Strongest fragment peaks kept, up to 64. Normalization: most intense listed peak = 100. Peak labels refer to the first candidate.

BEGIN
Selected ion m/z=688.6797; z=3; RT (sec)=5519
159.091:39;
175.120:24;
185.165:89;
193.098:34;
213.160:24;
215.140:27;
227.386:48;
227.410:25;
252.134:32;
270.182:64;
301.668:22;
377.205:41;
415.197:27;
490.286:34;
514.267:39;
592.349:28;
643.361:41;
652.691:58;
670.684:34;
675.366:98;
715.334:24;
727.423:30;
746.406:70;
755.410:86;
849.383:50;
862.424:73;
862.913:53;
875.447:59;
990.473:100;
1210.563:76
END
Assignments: 377.205 is y(3) +TEK | 490.286 is y(4) +L | 675.366 is y(6) +GQ | 746.406 is y(7) +A | 875.447 is y(8) +E | 990.473 is y(9) +D | 1210.563 is y(11) +GY | 862.424 is y(16)++ | 213.160 is b(2) +LV | 270.182 is b(3) +G | 592.349 is b(7) | 755.410 is b(8) +Y | 185.165 is a(2) | 215.140 is int LT | 252.134 is int PPG | 415.197 is int PPGY | 514.267 is int PPGYV
Proposed peptide: LVGAPPGYVGYDEAGQLTEK (firm)
Modifications: none | Elemental formula: C93H142N22O31 | Calculated monoisotopic mass: 2063.0211 Da | Bond coverage: 12 of 19 | From protein: ATP-dependent Clp protease ATP-binding subunit ClpE (clpE, P35594) | Location: 528-547 | Organism: Streptococcus pneumoniae

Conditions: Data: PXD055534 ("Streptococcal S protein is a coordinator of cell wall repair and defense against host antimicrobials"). organism=Streptococcus pneumoniae D39. The study examines how the conserved streptococcal S protein (Ess) coordinates cell wall repair and modification in Streptococcus pneumoniae. Proteins interacting with the S protein were identified by GFP-Trap pull-down of a GFP-Ess fusion strain compared with a strain expressing GFP alone as a negative control, followed by LC-MS/MS. Recorded for this sample: strain: D39; material: cell lysate; medium: C+Y medium; time: exponential phase (OD600 0.2); extract: GFP-Trap pull-down. Digestion enzyme: trypsin. The spectra were recorded on Orbitrap Exploris 480.